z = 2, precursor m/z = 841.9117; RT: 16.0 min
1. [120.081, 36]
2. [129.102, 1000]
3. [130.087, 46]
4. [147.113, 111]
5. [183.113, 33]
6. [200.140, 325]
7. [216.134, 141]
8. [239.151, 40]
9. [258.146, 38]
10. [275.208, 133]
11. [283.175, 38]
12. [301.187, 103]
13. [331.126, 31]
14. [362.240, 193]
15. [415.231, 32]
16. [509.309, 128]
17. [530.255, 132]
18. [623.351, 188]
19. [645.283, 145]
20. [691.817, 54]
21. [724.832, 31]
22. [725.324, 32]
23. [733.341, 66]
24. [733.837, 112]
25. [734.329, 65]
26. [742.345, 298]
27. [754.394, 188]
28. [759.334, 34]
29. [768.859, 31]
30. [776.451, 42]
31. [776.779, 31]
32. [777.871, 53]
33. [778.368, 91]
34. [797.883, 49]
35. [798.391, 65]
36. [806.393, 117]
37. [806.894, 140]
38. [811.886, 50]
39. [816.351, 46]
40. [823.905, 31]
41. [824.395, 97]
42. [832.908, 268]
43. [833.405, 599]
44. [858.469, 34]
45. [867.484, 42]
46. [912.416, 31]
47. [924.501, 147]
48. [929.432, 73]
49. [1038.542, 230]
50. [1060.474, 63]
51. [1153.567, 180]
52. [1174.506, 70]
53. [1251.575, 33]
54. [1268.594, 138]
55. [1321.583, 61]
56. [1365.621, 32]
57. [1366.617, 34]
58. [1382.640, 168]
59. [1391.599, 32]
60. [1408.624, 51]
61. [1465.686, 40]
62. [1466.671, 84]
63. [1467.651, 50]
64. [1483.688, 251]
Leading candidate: AKTNDDNGLMNFSKK - 0.99
Precursor error: -0.3 ppm; Matched intensity: 90%; Backbone bonds with an ion: 14 of 14; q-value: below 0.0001; Protein match: Cytochrome-c peroxidase (Amuc_1091, B2UR32); Neutral mass: 1681.809 Da
Matched peaks: 120.081 imm F | 129.102 y1-H2O+ | 130.087 y1-NH3+ | 147.113 y1+ | 183.113 b2-NH3+ | 200.140 b2+ | 216.134 int(SK) | 275.208 y2+ | 283.175 b3-H2O+ | 301.187 b3+ | 331.126 int(TND) | 362.240 y3+ | 415.231 b4+ | 509.309 y4+ | 530.255 b5+ | 623.351 y5+ | 645.283 b6+ | 691.817 y12++ | 733.341 y13-H2O++ | 733.837 y13-NH3++ | 742.345 y13++ | 754.394 y6+ | 759.334 b7+ | 768.859 b14++ | 797.883 y14-NH3++ | 798.391 y14-NH3++ 13C | 806.393 y14++ | 806.894 y14++ 13C | 816.351 b8+ | 832.908 prec-H2O++ | 833.405 prec-NH3++ | 924.501 y8+ | 929.432 b9+ | 1038.542 y9+ | 1060.474 b10+ | 1153.567 y10+ | 1174.506 b11+ | 1251.575 y11-NH3+ | 1268.594 y11+ | 1321.583 b12+ | 1365.621 y12-NH3+ | 1366.617 y12-NH3+ 13C | 1382.640 y12+ | 1391.599 b13-NH3+ | 1408.624 b13+ | 1465.686 y13-H2O+ | 1466.671 y13-NH3+ | 1483.688 y13+

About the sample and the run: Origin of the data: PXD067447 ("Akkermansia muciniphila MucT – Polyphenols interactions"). Taxon: Akkermansia muciniphila ATCC BAA-835. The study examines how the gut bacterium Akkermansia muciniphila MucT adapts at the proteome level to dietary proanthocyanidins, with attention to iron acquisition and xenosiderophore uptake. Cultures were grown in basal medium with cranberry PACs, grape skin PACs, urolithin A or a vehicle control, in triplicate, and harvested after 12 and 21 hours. Experimental condition: strain: MucT (ATCC BAA-835); material: cells; medium: basal medium; treatment: vehicle control; time: 21 h. Enzyme used for proteolysis: trypsin. Measured on Orbitrap Exploris 480 (HCD).